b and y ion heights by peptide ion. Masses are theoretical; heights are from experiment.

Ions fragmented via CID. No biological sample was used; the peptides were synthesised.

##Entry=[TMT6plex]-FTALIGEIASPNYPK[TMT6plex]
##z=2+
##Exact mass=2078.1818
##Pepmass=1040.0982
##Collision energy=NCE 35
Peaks
376.276, int 270 [y1]
377.239, int 140 [b1]
473.328, int 999 [y2]
478.286, int 140 [b2]
503.282, int 10 [y7²⁺]
549.323, int 270 [b3]
559.824, int 20 [y8²⁺]
624.345, int 20 [y9²⁺]
636.392, int 170 [y3]
662.407, int 559 [b4]
709.398, int 30 [y11²⁺]
750.435, int 60 [y4]
765.940, int 10 [y12²⁺]
775.492, int 470 [b5]
801.459, int 20 [y13²⁺]
832.513, int 170 [b6]
847.488, int 979 [y5]
851.982, int 20 [y14²⁺]
934.520, int 500 [y6]
961.556, int 839 [b7]
1005.557, int 579 [y7]
1074.640, int 480 [b8]
1118.641, int 250 [y8]
1145.677, int 509 [b9]
1232.709, int 559 [b10]
1247.683, int 100 [y9]
1304.705, int 559 [y10]
1329.762, int 20 [b11]
1417.789, int 180 [y11]
1443.804, int 160 [b12]
1530.873, int 50 [y12]
1601.910, int 70 [y13]
1606.868, int 320 [b13]
1702.958, int 40 [y14]
1703.921, int 90 [b14]

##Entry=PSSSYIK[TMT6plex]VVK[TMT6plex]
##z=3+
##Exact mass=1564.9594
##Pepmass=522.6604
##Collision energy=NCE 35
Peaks
185.092, int 40 [b2]
188.642, int 10 [y1²⁺]
272.124, int 50 [b3]
287.710, int 10 [y3²⁺]
359.156, int 50 [b4]
376.276, int 969 [y1]
466.339, int 989 [y4²⁺]
475.344, int 739 [y2]
496.784, int 999 [b7²⁺]
546.319, int 829 [b8²⁺]
574.413, int 460 [y3]
595.853, int 609 [b9²⁺]
604.413, int 450 [y6²⁺]
635.304, int 140 [b6]
647.929, int 260 [y7²⁺]
691.445, int 839 [y8²⁺]
734.961, int 410 [y9²⁺]
931.670, int 10 [y4]

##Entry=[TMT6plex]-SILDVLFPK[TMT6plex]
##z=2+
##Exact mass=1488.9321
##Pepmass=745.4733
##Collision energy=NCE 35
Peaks
317.202, int 80 [b1]
376.276, int 140 [y1]
430.286, int 150 [b2]
473.328, int 999 [y2]
474.292, int 80 [y6²⁺]
543.370, int 160 [b3]
620.397, int 390 [y3]
658.397, int 909 [b4]
733.481, int 290 [y4]
757.466, int 320 [b5]
832.549, int 519 [y5]
870.550, int 579 [b6]
947.576, int 200 [y6]
1017.618, int 559 [b7]
1060.660, int 150 [y7]
1114.671, int 10 [b8]
1173.745, int 70 [y8]

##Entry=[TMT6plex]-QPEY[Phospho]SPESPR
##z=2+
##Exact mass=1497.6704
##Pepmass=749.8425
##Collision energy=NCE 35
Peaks
272.172, int 80 [y2]
358.229, int 509 [b1]
359.204, int 320 [y3]
488.246, int 20 [y4]
571.232, int 40 [y9²⁺]
584.324, int 100 [b3]
585.299, int 130 [y5]
672.331, int 70 [y6]
827.354, int 50 [b4]
914.386, int 80 [b5]
915.361, int 110 [y7]
1044.403, int 40 [y8]
1140.481, int 390 [b7]
1141.456, int 999 [y9]
1227.513, int 50 [b8]
1324.566, int 30 [b9]

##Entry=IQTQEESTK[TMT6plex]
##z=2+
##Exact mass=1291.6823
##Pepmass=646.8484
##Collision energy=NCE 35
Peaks
242.150, int 507 [b2]
343.198, int 190 [b3]
376.276, int 999 [y1]
471.256, int 190 [b4]
475.753, int 63 [y6²⁺]
477.323, int 619 [y2]
526.277, int 967 [y7²⁺]
564.355, int 951 [y3]
590.306, int 349 [y8²⁺]
600.299, int 428 [b5]
693.398, int 602 [y4]
729.341, int 190 [b6]
816.373, int 63 [b7]
822.441, int 507 [y5]
917.421, int 95 [b8]
950.499, int 206 [y6]
1051.547, int 491 [y7]

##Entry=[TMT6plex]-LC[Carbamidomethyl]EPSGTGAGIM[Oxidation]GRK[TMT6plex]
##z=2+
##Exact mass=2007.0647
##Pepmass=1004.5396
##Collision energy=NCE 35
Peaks
343.254, int 140 [b1]
376.276, int 300 [y1]
503.285, int 250 [b2]
589.398, int 100 [y3]
632.328, int 999 [b3]
688.880, int 270 [y12²⁺]
729.380, int 90 [b4]
736.434, int 70 [y4]
753.401, int 40 [y13²⁺]
816.412, int 330 [b5]
833.416, int 150 [y14²⁺]
849.518, int 80 [y5]
873.434, int 130 [b6]
906.539, int 140 [y6]
974.481, int 410 [b7]
977.576, int 90 [y7]
1031.503, int 60 [b8]
1034.598, int 90 [y8]
1102.540, int 90 [b9]
1135.646, int 140 [y9]
1159.562, int 40 [b10]
1192.667, int 120 [y10]
1272.646, int 130 [b11]
1279.699, int 40 [y11]
1376.752, int 819 [y12]
1419.681, int 100 [b12]
1476.702, int 10 [b13]
1505.794, int 80 [y13]
1632.804, int 160 [b14]
1665.825, int 140 [y14]

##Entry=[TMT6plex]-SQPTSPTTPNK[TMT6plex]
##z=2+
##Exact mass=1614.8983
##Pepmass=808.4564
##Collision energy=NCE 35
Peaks
317.202, int 150 [b1]
376.276, int 160 [y1]
443.763, int 30 [y6²⁺]
445.261, int 490 [b2]
487.279, int 10 [y7²⁺]
490.319, int 30 [y2]
542.314, int 20 [b3]
586.330, int 60 [y9²⁺]
587.371, int 999 [y3]
643.361, int 150 [b4]
650.359, int 20 [y10²⁺]
688.419, int 200 [y4]
730.393, int 509 [b5]
789.467, int 60 [y5]
827.446, int 10 [b6]
886.520, int 639 [y6]
928.494, int 110 [b7]
973.552, int 200 [y7]
1029.541, int 360 [b8]
1074.599, int 50 [y8]
1126.594, int 10 [b9]
1171.652, int 829 [y9]
1240.637, int 80 [b10]
1299.711, int 40 [y10]

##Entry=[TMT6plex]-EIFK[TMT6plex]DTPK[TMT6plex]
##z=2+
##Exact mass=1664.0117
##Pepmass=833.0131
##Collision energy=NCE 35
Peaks
345.205, int 110 [y4²⁺]
359.213, int 90 [b1]
376.276, int 300 [y1]
472.297, int 60 [b2]
473.328, int 270 [y2]
488.815, int 20 [b4²⁺]
523.834, int 30 [y5²⁺]
546.329, int 220 [b5²⁺]
574.376, int 549 [y3]
596.853, int 20 [b6²⁺]
597.368, int 50 [y6²⁺]
619.365, int 40 [b3]
645.379, int 40 [b7²⁺]
653.910, int 230 [y7²⁺]
689.403, int 70 [y4]
976.623, int 80 [b4]
1046.661, int 50 [y5]
1091.650, int 999 [b5]
1192.698, int 120 [b6]
1193.729, int 110 [y6]
1306.813, int 50 [y7]

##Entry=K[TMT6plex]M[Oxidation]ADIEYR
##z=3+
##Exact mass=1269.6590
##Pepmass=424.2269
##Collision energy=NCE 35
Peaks
175.119, int 80 [y1]
253.154, int 200 [b2²⁺]
288.672, int 180 [b3²⁺]
290.658, int 60 [y4²⁺]
338.182, int 220 [y2]
346.186, int 549 [b4²⁺]
348.172, int 40 [y5²⁺]
383.690, int 160 [y6²⁺]
402.728, int 999 [b5²⁺]
457.208, int 40 [y7²⁺]
467.225, int 450 [y3]
505.301, int 659 [b2]
548.781, int 80 [b7²⁺]
576.338, int 50 [b3]
580.309, int 330 [y4]
691.365, int 100 [b4]
695.336, int 130 [y5]
766.373, int 180 [y6]

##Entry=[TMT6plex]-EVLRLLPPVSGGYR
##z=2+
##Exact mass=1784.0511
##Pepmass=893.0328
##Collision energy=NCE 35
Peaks
359.213, int 170 [b1]
395.204, int 20 [y3]
452.225, int 100 [y4]
458.281, int 140 [b2]
473.261, int 50 [y9²⁺]
525.847, int 40 [b7²⁺]
539.257, int 80 [y5]
571.365, int 130 [b3]
574.374, int 40 [b8²⁺]
607.854, int 20 [y11²⁺]
623.908, int 50 [b9²⁺]
638.326, int 10 [y6]
664.396, int 100 [y12²⁺]
667.424, int 60 [b10²⁺]
695.935, int 30 [b11²⁺]
713.930, int 999 [y13²⁺]
724.445, int 160 [b12²⁺]
727.466, int 230 [b4]
735.378, int 110 [y7]
805.977, int 210 [b13²⁺]
832.431, int 769 [y8]
840.550, int 380 [b5]
945.515, int 260 [y9]
953.635, int 629 [b6]
1050.687, int 70 [b7]
1058.599, int 340 [y10]
1147.740, int 20 [b8]
1214.700, int 30 [y11]
1246.808, int 100 [b9]
1327.784, int 30 [y12]
1333.840, int 50 [b10]
1390.862, int 50 [b11]
1426.853, int 130 [y13]
1447.883, int 60 [b12]
1610.947, int 290 [b13]

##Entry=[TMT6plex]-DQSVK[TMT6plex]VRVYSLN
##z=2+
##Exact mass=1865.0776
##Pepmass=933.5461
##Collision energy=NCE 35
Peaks
345.197, int 218 [b1]
473.256, int 73 [b2]
558.345, int 36 [b6²⁺]
560.288, int 73 [b3]
595.309, int 54 [y5]
636.395, int 200 [b7²⁺]
659.356, int 73 [b4]
685.930, int 127 [b8²⁺]
697.422, int 36 [y10²⁺]
751.410, int 109 [y6]
761.451, int 999 [y11²⁺]
767.461, int 164 [b9²⁺]
810.977, int 309 [b10²⁺]
850.478, int 164 [y7]
867.519, int 581 [b11²⁺]
1016.614, int 145 [b5]
1115.682, int 127 [b6]
1207.736, int 91 [y8]
1306.804, int 36 [y9]
1393.836, int 54 [y10]
1521.895, int 109 [y11]
1620.947, int 36 [b10]

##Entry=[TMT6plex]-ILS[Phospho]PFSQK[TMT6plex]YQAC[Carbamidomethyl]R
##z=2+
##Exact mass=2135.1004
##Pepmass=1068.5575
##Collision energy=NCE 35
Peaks
343.254, int 180 [b1]
406.187, int 30 [y3]
456.338, int 210 [b2]
534.245, int 110 [y4]
591.816, int 30 [y7²⁺]
623.337, int 30 [b3]
697.309, int 120 [y5]
708.866, int 30 [y9²⁺]
757.393, int 210 [y10²⁺]
801.938, int 30 [b9²⁺]
840.892, int 110 [y11²⁺]
865.968, int 30 [b10²⁺]
867.458, int 150 [b5]
897.434, int 90 [y12²⁺]
901.486, int 20 [b11²⁺]
954.490, int 50 [b6]
981.502, int 100 [b12²⁺]
1054.567, int 110 [y6]
1182.625, int 120 [y7]
1269.657, int 180 [y8]
1416.726, int 20 [y9]
1439.806, int 50 [b8]
1513.778, int 999 [y10]
1602.870, int 30 [b9]
1680.777, int 60 [y11]
1730.928, int 10 [b10]
1793.861, int 40 [y12]
1801.965, int 10 [b11]
1961.996, int 30 [b12]